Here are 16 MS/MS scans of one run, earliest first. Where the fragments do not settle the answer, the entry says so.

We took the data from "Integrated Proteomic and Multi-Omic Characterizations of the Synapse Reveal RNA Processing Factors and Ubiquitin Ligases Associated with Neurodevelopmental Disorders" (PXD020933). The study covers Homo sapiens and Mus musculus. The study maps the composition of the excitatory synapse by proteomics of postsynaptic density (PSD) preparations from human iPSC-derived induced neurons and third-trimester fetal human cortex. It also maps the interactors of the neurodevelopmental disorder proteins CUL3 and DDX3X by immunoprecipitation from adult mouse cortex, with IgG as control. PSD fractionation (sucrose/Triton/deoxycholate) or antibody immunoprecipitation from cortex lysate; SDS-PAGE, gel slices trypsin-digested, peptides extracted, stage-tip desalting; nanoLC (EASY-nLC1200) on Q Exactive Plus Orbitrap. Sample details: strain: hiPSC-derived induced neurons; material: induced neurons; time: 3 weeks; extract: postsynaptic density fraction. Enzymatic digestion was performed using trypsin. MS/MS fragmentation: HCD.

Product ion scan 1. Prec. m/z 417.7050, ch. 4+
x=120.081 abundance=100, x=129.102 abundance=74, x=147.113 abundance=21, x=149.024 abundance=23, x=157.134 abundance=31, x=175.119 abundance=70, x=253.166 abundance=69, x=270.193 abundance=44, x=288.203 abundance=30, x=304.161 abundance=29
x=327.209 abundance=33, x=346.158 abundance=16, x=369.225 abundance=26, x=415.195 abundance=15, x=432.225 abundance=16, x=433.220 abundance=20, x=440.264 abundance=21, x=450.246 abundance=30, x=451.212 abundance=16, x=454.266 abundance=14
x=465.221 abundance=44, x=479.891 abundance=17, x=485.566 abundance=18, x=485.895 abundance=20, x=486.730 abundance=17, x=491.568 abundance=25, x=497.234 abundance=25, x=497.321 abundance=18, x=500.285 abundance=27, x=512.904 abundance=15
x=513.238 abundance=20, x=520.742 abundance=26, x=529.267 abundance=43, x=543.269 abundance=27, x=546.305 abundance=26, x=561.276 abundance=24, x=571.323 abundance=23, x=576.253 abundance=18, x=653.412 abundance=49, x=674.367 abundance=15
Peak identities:
mz,ion
175.119,y1 +R
304.161,y2 +E
432.225,y3 +Q
497.234,y7^2+
270.193,b2 +LR
546.305,b4 +FE
674.367,b5 +Q
415.195,y3-NH3
253.166,b2-NH3
433.220,internal-RFE
561.276,internal-RFEQ
120.081,imm. F
Candidate peptides:
1. LRFEQERM[Oxidation]EQER as its M+1 isotope (very strong)
Modifications: oxidation on M8 | Theoretical neutral mass: 1665.7893 Da | Bonds covered: 6 of 11 | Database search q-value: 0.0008

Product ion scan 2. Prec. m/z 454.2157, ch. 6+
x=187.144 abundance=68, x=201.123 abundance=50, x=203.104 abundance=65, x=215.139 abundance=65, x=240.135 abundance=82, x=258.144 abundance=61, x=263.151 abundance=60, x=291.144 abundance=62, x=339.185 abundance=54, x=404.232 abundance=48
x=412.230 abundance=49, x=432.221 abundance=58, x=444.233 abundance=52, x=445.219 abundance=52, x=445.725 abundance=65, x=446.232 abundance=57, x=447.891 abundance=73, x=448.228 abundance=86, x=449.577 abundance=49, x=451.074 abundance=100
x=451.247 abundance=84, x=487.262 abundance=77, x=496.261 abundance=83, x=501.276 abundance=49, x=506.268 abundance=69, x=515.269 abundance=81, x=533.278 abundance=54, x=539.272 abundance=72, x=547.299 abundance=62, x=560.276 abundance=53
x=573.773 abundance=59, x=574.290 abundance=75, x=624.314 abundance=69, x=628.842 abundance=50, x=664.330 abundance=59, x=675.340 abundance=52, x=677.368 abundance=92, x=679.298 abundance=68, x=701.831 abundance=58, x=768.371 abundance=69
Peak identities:
mz,ion
496.261,y4
624.314,y5 +Q
768.371,y7 +GS
573.773,y11^2+
Candidate peptides:
1. DSHHTLLHQEGMSVGSPHGSQPHSR as its M+2 isotope (weak)

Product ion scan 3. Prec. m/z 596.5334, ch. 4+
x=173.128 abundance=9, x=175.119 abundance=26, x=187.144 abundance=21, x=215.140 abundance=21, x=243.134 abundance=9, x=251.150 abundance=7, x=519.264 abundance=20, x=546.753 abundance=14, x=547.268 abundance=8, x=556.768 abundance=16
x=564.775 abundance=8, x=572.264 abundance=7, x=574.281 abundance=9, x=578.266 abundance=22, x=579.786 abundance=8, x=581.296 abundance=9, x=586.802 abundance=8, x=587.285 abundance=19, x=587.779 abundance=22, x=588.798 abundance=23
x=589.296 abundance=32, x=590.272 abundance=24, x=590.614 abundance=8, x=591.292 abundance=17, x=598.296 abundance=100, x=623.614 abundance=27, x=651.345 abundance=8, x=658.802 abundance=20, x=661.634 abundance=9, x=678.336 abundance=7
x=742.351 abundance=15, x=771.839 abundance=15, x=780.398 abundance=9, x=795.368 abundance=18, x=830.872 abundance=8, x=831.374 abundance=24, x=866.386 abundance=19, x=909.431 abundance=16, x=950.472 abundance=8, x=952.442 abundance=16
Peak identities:
mz,ion
175.119,y1 +R
546.753,y10^2+
590.272,y11^2+ +S
658.802,y12^2+ +H
830.872,y16^2+
866.386,y17^2+ +A
623.614,y18^3+ +H
556.768,y21^4+ +LEL
651.345,b6
831.374,y16^2+ 13C
Candidate peptides:
1. ASLELHAAASDHSSSGNDRDSVR as its M+1 isotope (strong)
Modifications: none | Theoretical neutral mass: 2381.0956 Da | Bonds covered: 8 of 22 | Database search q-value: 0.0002

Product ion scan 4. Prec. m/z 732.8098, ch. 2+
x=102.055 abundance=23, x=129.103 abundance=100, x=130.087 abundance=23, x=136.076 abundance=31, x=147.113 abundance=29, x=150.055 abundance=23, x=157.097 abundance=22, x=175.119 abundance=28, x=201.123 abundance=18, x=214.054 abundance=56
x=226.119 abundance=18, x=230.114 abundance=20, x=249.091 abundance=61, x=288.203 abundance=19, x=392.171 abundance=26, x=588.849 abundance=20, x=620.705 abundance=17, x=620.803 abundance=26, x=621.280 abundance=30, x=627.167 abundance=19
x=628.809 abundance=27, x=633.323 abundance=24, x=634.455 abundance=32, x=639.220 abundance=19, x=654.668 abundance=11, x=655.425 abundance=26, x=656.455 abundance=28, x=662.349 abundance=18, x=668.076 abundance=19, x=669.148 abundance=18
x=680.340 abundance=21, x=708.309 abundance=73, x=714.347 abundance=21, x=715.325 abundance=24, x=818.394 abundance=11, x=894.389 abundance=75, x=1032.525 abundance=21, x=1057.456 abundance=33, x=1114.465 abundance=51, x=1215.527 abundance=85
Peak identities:
mz,ion
175.119,y1 +R
392.171,y3 +GC[Carbamidomethyl]
621.280,y5 +TQ
708.309,y6 +S
894.389,y7 +W
1057.456,y8 +Y
1114.465,y9 +G
1215.527,y10 +T
249.091,b2 +TM[Oxidation]
136.076,imm. Y
Candidate peptides:
1. TM[Oxidation]TGYWSTQGC[Carbamidomethyl]R as its M+1 isotope (very strong)
Modifications: oxidation on M2 and carbamidomethylation on C11 | Theoretical neutral mass: 1462.5969 Da | Bonds covered: 8 of 11 | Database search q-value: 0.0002

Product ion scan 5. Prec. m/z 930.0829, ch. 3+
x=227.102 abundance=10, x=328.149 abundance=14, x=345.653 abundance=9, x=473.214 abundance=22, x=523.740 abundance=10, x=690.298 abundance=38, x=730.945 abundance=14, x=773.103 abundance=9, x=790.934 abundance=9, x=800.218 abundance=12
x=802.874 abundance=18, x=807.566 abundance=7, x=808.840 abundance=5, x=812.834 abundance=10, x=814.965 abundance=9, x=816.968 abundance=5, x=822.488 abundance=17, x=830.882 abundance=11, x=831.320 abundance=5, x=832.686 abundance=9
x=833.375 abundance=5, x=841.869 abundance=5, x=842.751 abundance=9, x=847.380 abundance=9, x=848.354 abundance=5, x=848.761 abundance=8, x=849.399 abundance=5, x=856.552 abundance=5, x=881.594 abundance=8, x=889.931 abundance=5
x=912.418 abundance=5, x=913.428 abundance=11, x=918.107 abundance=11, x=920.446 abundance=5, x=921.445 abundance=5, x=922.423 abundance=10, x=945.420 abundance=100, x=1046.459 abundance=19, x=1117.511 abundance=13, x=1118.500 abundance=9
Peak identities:
mz,ion
690.298,y7
345.653,y7^2+
848.354,y9 +SA
945.420,y10 +P
473.214,y10^2+
1046.459,y11 +T
523.740,y11^2+
1117.511,y12 +A
922.423,b19^2+
808.840,y18-NH3^2+
227.102,internal-EP
328.149,internal-PET
Candidate peptides:
1. GSEPETPSEKIEGSN[Deamidated]GAATPSAPC[Carbamidomethyl]GSGGR (weak)

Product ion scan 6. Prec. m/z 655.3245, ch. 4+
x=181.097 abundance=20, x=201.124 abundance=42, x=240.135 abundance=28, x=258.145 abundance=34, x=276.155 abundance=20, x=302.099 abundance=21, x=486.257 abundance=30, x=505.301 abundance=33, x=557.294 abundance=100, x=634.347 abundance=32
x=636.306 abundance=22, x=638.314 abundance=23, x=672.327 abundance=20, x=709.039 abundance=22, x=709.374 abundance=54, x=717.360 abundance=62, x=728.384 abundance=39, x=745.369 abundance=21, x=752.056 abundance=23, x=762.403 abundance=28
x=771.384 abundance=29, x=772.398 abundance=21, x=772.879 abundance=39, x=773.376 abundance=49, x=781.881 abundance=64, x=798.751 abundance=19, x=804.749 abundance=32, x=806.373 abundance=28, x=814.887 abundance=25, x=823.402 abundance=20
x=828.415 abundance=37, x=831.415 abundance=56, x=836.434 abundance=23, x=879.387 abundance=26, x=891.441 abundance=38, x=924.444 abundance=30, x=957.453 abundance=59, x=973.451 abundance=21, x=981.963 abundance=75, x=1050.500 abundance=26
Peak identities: none
Candidate peptides: no reliable match

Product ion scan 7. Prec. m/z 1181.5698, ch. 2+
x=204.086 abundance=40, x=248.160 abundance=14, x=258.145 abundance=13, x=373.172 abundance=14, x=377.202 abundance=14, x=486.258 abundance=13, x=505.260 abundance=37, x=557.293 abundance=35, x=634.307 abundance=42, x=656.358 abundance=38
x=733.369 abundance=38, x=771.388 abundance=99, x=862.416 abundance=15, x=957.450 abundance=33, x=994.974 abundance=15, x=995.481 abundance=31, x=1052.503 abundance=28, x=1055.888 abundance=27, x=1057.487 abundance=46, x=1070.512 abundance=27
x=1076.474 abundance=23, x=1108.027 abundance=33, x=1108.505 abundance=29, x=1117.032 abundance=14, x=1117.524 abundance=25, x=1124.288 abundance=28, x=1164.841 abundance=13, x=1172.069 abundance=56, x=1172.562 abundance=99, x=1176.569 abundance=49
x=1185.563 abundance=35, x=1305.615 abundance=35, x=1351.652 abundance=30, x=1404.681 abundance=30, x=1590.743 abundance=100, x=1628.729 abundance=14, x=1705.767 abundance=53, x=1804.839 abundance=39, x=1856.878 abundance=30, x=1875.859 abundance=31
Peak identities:
mz,ion
248.160,y2 +TK
377.202,y3 +E
505.260,y4 +Q
634.307,y5 +E
733.369,y6 +V
862.416,y7 +E
1176.569,y10 +GKE
1305.615,y11 +E
1404.681,y12 +V
1590.743,y14 +GE
1705.767,y15 +N[Deamidated]
1804.839,y16 +V
1875.859,y17 +A
994.974,y18^2+ +I
1052.503,y19^2+ +D
1117.032,y20^2+ +E
258.145,b2 +KE
373.172,b3 +D
486.258,b4 +I
557.293,b5 +A
656.358,b6 +V
771.388,b7 +N[Deamidated]
957.450,b9 +GE
1185.563,b11 +VE
1856.878,b17
1057.487,b19^2+ +QE
1108.027,b20^2+ +T
1108.505,y20-NH3^2+
1172.069,prec-H2O^2+
1172.562,prec-NH3^2+
995.481,y18^2+ 13C
1117.524,y20^2+ 13C
Candidate peptides:
1. KEDIAVN[Deamidated]GEVEGKEEVEQETK as its M+1 isotope (strong)
Modifications: deamidation on N7 | Theoretical neutral mass: 2360.1231 Da | Bonds covered: 17 of 20

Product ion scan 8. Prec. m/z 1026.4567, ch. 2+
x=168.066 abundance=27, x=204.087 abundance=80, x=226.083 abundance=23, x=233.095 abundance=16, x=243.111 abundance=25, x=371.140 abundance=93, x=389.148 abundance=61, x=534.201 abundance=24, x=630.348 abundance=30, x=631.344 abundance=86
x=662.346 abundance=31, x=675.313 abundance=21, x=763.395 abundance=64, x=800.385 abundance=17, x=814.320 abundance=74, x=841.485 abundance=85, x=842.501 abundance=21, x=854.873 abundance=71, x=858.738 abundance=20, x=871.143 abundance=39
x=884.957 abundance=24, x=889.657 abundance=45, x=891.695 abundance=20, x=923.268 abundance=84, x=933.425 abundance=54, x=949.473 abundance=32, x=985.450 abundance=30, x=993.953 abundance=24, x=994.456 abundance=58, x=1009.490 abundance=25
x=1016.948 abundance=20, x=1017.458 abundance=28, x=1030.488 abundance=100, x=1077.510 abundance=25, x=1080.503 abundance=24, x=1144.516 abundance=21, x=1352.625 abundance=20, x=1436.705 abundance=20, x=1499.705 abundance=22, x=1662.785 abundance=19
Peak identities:
mz,ion
662.346,y6
763.395,y7 +T
949.473,y8 +W
1352.625,y11 +M[Oxidation]QQ
1499.705,y12 +F
389.148,b3 +EMQ
371.140,b3-H2O
534.201,b4-H2O
233.095,a2
993.953,prec-CH4SO^2+
1016.948,prec-H2O^2+
994.456,prec-CH4SO^2+ 13C
1017.458,prec-H2O^2+ 13C
Candidate peptides:
1. EMQYFM[Oxidation]QQWTGTNKDK as its M+1 isotope (strong)
Modifications: oxidation on M6 | Theoretical neutral mass: 2049.8924 Da | Bonds covered: 6 of 15 | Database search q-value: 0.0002

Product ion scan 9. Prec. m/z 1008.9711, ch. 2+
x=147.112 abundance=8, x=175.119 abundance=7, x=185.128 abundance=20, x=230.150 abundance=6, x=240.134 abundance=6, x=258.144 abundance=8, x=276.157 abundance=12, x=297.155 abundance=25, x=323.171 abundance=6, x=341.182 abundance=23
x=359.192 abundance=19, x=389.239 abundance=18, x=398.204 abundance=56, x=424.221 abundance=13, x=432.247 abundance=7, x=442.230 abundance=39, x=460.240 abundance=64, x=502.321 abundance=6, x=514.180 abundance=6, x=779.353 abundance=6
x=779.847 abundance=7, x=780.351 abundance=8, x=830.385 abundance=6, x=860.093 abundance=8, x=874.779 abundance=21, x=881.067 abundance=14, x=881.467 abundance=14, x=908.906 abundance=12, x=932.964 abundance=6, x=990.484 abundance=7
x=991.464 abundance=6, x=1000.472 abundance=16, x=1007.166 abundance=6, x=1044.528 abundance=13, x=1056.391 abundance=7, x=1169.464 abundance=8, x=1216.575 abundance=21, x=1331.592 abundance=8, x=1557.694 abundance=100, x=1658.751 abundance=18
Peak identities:
mz,ion
147.112,y1 +K
276.157,y2 +E
389.239,y3 +I
502.321,y4 +I
881.467,y7 +SYE
1044.528,y8 +Y
1216.575,y10 +GD
1331.592,y11 +D
1557.694,y13 +PE
779.353,y13^2+
1658.751,y14 +T
359.192,b3 +[Formyl]-TTK
460.240,b4 +T
258.144,y2-H2O
341.182,b3-H2O
442.230,b4-H2O
432.247,a4
1000.472,prec-NH3^2+
230.150,internal-TK
514.180,internal-PEDGD
Candidate peptides:
1. [Formyl]-TTKTPEDGDYSYEIIEK (moderate)
2. TTK[Formyl]TPEDGDYSYEIIEK (very weak)

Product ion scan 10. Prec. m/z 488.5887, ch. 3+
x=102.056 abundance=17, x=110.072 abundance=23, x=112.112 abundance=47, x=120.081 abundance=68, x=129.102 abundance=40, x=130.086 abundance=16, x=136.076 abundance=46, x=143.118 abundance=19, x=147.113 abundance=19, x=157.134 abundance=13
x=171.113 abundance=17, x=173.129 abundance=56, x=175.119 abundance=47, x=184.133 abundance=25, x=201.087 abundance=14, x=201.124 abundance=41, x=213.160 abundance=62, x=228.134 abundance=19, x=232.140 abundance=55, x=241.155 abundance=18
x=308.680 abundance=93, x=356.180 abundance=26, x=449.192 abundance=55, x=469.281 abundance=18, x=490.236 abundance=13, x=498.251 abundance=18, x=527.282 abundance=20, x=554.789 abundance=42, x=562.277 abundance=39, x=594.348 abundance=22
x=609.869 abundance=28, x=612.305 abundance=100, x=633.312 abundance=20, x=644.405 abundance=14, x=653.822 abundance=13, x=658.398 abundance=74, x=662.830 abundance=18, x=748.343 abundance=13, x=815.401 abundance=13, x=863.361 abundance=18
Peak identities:
mz,ion
175.119,y1 +R
232.140,y2 +G
308.680,y5^2+ +LRD
498.251,y8^2+ +YTD
554.789,y9^2+ +L
612.305,y10^2+ +D
662.830,y11^2+ +T
241.155,b2 +[Delta:H(2)C(2)]-IT
356.180,b3 +D
815.401,y7-NH3
653.822,y11-H2O^2+
112.112,a1
213.160,a2
136.076,imm. Y
Candidate peptides:
1. [Delta:H(2)C(2)]-ITDLYTDLRDGR (strong)
Modifications: an acetaldehyde adduct on the N-terminus | Theoretical neutral mass: 1462.7416 Da | Bonds covered: 7 of 11 | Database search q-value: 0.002

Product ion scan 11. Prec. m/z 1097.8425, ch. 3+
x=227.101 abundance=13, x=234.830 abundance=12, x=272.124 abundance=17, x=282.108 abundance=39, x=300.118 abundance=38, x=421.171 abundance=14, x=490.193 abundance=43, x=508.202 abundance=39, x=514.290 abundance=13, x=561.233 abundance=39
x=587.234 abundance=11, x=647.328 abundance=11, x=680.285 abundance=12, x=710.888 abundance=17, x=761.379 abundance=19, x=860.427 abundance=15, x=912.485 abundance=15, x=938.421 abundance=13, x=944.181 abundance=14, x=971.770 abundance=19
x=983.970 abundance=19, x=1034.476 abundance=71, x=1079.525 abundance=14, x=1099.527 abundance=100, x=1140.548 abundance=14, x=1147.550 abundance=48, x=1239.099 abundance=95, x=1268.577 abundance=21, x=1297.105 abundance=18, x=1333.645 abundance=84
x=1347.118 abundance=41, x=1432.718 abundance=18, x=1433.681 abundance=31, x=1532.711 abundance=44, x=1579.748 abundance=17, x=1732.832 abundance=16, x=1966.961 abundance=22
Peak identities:
mz,ion
761.379,y6
1034.476,y9 +GTD
1147.550,y10 +L
1333.645,y11 +W
1432.718,y12 +V
1732.832,y14 +NW
1966.961,y16 +PH
983.970,y16^2+
1239.099,y21^2+
1347.118,y23^2+ +TD
227.101,b2 +EP
421.171,b4-H2O
508.202,b5-H2O
680.285,b7-H2O
282.108,internal-PDS-H2O
300.118,internal-PDS
587.234,internal-PDSATD
Candidate peptides:
1. EPPDSATDPTSPQPHNWVWLGTDQEELSR as its M+2 isotope (strong)
Modifications: none | Theoretical neutral mass: 3288.4960 Da | Bonds covered: 10 of 28 | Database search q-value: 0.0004

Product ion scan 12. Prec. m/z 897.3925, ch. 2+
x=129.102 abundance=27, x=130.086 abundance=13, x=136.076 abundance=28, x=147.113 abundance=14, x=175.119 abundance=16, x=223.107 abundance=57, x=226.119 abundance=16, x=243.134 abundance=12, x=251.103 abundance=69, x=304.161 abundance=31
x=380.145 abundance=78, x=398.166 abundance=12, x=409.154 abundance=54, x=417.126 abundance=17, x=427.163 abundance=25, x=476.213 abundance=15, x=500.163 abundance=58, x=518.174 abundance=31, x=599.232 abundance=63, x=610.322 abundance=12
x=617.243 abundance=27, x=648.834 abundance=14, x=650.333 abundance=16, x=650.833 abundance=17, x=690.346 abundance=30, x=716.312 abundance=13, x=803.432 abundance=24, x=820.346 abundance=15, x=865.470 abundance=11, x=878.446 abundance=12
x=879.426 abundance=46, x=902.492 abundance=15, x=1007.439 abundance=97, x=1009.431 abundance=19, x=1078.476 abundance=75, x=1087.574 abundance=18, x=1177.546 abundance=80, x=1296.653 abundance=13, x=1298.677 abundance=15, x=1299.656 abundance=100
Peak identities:
mz,ion
175.119,y1 +R
1007.439,y8
1078.476,y9 +A
1177.546,y10 +V
417.126,b3 +C[Pyro-carbamidomethyl]IC[Carbamidomethyl]
518.174,b4 +T
617.243,b5 +V
716.312,b6 +V
500.163,b4-H2O
599.232,b5-H2O
Candidate peptides:
1. C[Pyro-carbamidomethyl]IC[Carbamidomethyl]TVVAPQQTMC[Carbamidomethyl]SR (weak)

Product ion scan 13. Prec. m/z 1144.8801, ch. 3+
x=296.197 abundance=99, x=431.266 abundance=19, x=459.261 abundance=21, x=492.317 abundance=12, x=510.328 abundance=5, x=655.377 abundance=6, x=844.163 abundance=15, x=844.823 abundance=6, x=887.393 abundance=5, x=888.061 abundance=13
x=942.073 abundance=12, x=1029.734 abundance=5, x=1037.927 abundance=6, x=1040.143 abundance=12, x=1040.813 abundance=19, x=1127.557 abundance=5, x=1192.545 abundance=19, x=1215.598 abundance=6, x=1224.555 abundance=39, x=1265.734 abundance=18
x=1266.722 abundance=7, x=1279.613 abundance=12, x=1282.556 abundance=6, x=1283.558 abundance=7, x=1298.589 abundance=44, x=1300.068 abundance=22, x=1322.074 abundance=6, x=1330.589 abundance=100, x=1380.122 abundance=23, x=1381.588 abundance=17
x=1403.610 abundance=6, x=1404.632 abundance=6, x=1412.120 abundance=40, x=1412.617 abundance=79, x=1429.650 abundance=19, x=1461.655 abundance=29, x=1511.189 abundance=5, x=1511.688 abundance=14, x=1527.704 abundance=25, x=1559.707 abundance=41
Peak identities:
mz,ion
1279.613,y11
1224.555,y22^2+
1330.589,y24^2+ +PD
1412.120,y25^2+ +Y
1461.655,y26^2+ +V
1511.189,y27^2+ +V
1559.707,y28^2+ +P
1040.143,y28^3+
510.328,b5
1192.545,y22-CH4SO^2+
1298.589,y24-CH4SO^2+
1322.074,y24-NH3^2+
1380.122,y25-CH4SO^2+
1403.610,y25-NH3^2+
1429.650,y26-CH4SO^2+
296.197,b3-H2O
492.317,b5-H2O
459.261,internal-PVVY
1412.617,y25^2+ 13C
1511.688,y27^2+ 13C
Candidate peptides:
1. LTVPVVYPDGTEQYFGSPSDM[Oxidation]ASTAENIRDR as its M+1 isotope (weak)

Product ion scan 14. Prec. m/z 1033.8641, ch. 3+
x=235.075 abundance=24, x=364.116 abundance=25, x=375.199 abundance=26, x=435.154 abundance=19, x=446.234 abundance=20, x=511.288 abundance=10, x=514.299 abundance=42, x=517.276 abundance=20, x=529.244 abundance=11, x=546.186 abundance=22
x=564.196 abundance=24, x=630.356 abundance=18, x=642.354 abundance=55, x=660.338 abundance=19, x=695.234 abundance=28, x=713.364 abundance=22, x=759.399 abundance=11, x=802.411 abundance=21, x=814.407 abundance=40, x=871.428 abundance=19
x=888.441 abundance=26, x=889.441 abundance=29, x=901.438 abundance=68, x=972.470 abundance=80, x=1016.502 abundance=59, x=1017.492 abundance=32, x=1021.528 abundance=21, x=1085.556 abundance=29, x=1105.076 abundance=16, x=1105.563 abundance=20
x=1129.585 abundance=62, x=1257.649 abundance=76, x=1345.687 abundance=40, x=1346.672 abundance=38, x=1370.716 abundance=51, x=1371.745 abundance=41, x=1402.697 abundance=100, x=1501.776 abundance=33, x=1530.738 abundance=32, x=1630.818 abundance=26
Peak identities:
mz,ion
514.299,y4
642.354,y5 +Q
814.407,y7 +GD
901.438,y8 +S
972.470,y9 +A
1085.556,y10 +L
1345.687,y12 +PY
1402.697,y13 +G
1530.738,y14 +Q
1105.076,y21^2+
660.338,b7
802.411,b9 +AA
889.441,b10 +S
529.244,b6-H2O
713.364,b8-H2O
871.428,b10-H2O
511.288,internal-PVSNL
Candidate peptides:
1. TMATAALAASPAPVSNLQGPYLASGDQPLER as its M+2 isotope (moderate)
2. TMATAALAASPAPVSN[Deamidated]LQGPYLASGDQPLER as its M+1 isotope (very weak)

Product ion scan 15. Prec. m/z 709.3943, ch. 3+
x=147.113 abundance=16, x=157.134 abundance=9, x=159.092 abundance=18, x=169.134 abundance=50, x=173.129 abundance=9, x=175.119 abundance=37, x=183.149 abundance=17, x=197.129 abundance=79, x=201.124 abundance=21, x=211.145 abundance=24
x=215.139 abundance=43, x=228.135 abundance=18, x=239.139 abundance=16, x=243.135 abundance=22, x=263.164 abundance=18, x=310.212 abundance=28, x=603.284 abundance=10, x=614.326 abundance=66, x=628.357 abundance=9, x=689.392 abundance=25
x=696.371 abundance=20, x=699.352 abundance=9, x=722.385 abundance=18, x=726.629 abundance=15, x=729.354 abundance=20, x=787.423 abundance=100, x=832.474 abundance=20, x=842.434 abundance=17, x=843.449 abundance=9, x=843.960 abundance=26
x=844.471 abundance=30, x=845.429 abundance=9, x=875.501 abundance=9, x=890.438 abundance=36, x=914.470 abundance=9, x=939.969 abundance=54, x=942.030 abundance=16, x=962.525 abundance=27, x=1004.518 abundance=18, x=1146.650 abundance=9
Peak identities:
mz,ion
147.113,y1 +K
689.392,y6
875.501,y8 +SV
962.525,y9 +S
1146.650,y11 +AL
787.423,y15^2+
843.960,y16^2+ +L
942.030,y18^2+ +PV
628.357,y18^3+
243.135,b2 +LE
215.139,a2
310.212,internal-PVL
Candidate peptides:
1. LEPVLPC[Carbamidomethyl]VAALSSVGTLDRK as its M+1 isotope (strong)
Modifications: carbamidomethylation on C7 | Theoretical neutral mass: 2124.1613 Da | Bonds covered: 8 of 19 | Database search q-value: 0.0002

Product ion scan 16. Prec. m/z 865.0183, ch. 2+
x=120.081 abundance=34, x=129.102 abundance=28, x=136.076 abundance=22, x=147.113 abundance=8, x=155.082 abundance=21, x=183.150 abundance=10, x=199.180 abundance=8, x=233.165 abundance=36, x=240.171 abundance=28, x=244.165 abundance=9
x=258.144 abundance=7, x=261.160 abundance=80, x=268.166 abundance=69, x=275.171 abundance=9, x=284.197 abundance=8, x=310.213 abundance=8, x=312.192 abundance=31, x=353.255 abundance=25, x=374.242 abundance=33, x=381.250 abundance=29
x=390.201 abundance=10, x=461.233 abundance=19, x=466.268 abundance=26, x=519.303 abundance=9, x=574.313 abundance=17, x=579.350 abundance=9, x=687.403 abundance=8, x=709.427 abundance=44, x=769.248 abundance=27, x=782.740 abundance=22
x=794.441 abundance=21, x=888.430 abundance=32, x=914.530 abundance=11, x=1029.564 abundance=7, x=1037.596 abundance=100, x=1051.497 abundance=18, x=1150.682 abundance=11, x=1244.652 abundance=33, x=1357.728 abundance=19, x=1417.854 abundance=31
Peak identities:
mz,ion
147.113,y1 +K
244.165,y2 +P
1037.596,y10
519.303,y10^2+
1150.682,y11 +L
1417.854,y14 +PGL
709.427,y14^2+
312.192,b3 +[Formyl]-GLL
466.268,b5 +PG
579.350,b6 +L
129.102,y1-H2O
284.197,a3
268.166,internal-LPG
381.250,internal-LLPG
Candidate peptides:
1. [Formyl]-GLLPGLLPAPADKLTPK (very weak)